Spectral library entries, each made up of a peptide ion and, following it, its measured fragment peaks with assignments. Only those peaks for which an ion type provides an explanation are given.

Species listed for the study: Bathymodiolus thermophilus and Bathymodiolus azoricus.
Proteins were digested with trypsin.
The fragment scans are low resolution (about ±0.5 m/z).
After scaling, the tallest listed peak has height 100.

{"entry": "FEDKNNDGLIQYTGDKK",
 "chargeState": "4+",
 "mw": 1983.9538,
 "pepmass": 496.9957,
 "mass_to_charge": [249.19, 277.19, 432.30, 447.38, 476.65, 517.54, 548.28, 562.01, 570.66, 613.54, 619.75, 638.15, 711.54, 856.07],
 "y": [10, 9, 10, 8, 12, 6, 8, 27, 100, 15, 9, 8, 7, 11],
 "ion": ["a2", "b2", "b7(2+)", "y4", "y8(2+)", "b9(2+)", "y5", "y10(2+)", "y15(3+)", "y16(3+)", "y11(2+)", "b11(2+)", "y6", "b15(2+)"]}
Posterior probability: 99%

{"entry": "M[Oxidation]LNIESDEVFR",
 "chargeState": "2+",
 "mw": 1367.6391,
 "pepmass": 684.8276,
 "mass_to_charge": [233.11, 261.25, 322.23, 375.28, 421.30, 460.28, 488.25, 550.37, 665.26, 676.15, 752.39, 753.39, 881.39, 882.47, 994.50, 1047.62, 1108.56],
 "y": [8, 17, 13, 15, 9, 8, 36, 15, 27, 76, 54, 14, 100, 17, 45, 8, 49],
 "ion": ["a2", "b2", "y2", "b3", "y3", "a4", "b4", "y4", "y5", "precursor-18(2+)", "y6", "y6 13C", "y7", "y7 13C", "y8", "b9", "y9"]}
Posterior probability: 99%

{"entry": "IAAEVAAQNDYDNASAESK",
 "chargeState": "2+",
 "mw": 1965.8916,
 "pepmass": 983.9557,
 "mass_to_charge": [434.39, 521.41, 555.37, 592.37, 626.33, 706.40, 754.33, 821.30, 868.47, 1099.45, 1100.44, 1146.35, 1196.42, 1213.44, 1214.61, 1261.50, 1324.52, 1325.52, 1341.48, 1342.43, 1375.48, 1395.45, 1412.51, 1413.52, 1429.50, 1446.49, 1447.58, 1483.56, 1484.55, 1516.53, 1533.58, 1587.53, 1604.61, 1605.58, 1716.57, 1733.57, 1734.51],
 "y": [18, 41, 19, 16, 14, 37, 34, 30, 15, 38, 15, 20, 11, 100, 28, 27, 29, 13, 38, 14, 15, 12, 63, 29, 14, 39, 13, 49, 25, 11, 16, 15, 33, 19, 11, 40, 19],
 "ion": ["y4", "y5", "b6", "y6", "b7", "y7", "b8", "y8", "b9", "y10", "y10 13C", "b11", "y11-17", "y11", "y11 13C", "b12", "y12-17", "y12-17 13C", "y12", "y12 13C", "b13", "y13-17", "y13", "y13 13C", "b14-17", "b14", "b14 13C", "y14", "y14 13C", "b15-17", "b15", "b16-17", "b16", "b16 13C", "b17-17", "b17", "b17 13C"]}
Posterior probability: 99%

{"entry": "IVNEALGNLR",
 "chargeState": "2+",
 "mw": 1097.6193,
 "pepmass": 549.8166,
 "mass_to_charge": [175.08, 185.16, 213.23, 288.32, 402.32, 443.74, 456.16, 459.36, 460.38, 541.16, 572.41, 623.33, 640.31, 643.44, 697.44, 772.43, 811.34, 886.53],
 "y": [6, 6, 9, 10, 19, 15, 7, 100, 5, 68, 45, 19, 38, 34, 8, 14, 5, 84],
 "ion": ["y1", "a2", "b2", "y2", "y3", "y8(2+)", "b4", "y4", "y4 13C", "precursor-18(2+)", "y5", "b6-17", "b6", "y6", "b7", "y7", "b8", "y8"]}
Posterior probability: 99%